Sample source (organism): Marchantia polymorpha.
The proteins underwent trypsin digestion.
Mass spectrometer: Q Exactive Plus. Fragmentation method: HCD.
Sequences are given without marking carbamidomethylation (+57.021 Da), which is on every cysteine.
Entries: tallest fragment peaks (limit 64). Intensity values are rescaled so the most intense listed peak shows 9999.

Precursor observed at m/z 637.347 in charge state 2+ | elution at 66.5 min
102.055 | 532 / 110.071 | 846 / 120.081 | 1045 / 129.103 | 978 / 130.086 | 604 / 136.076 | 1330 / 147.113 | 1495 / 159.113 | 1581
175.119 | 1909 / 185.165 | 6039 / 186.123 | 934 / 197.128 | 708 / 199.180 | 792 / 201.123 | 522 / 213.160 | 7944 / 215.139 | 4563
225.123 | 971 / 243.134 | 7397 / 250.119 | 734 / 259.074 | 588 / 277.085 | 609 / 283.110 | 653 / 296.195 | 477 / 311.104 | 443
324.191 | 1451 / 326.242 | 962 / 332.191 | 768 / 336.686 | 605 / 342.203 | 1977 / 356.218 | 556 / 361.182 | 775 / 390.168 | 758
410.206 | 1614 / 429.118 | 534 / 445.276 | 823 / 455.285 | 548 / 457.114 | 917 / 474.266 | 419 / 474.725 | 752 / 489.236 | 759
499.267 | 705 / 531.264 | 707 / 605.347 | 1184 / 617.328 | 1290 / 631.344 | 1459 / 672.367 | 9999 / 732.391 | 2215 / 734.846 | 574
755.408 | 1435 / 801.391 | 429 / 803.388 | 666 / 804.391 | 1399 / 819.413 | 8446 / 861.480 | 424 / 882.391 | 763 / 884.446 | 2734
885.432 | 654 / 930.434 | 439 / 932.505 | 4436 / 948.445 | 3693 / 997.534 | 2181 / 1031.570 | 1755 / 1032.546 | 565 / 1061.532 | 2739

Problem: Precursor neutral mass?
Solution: In daltons, 1272.679, from (m/z − 1.00728) × 2.

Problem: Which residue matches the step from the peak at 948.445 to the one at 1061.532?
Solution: Observed 113.087, residue mass 113.084, matched to leucine or isoleucine (L/I).

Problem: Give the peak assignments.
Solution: 175.119: y1 | 361.182: y3 | 474.266: y4 | 672.367: y6 | 336.686: y6^2 | 410.206: y7^2 | 948.445: y8 | 474.725: y8^2 | 1061.532: y9 | 531.264: y9^2 | 213.160: b2 | 326.242: b3 | 455.285: b4 | 755.408: y7-64 | 801.391: y7-18 | 884.446: y8-64 | 930.434: y8-18 | 997.534: y9-64 | 499.267: y9-64^2 | 185.165: a2 | 605.347: precursor-64^2 | 197.128: int TL-18 | 215.139: int TL | 225.123: int IE-18 | 243.134: int IE | 259.074: int EM[Oxidation]-18 | 277.085: int EM[Oxidation] | 356.218: int LIE | 390.168: int IEM[Oxidation] | 102.055: Imm-E

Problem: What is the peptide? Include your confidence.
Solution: VLIEM[Oxidation]PTLADR (almost certain)

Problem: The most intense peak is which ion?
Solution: At m/z 672.367: y6, corresponding to the last 6 residues (PTLADR), charge 1+.

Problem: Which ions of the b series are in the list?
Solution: b2, b3 and b4.

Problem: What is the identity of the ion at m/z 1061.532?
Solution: The signal at m/z 1061.532 is annotated y9: the last 9 residues (IEMPTLADR), charge 1+.

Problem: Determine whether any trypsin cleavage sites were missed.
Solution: No missed cleavages.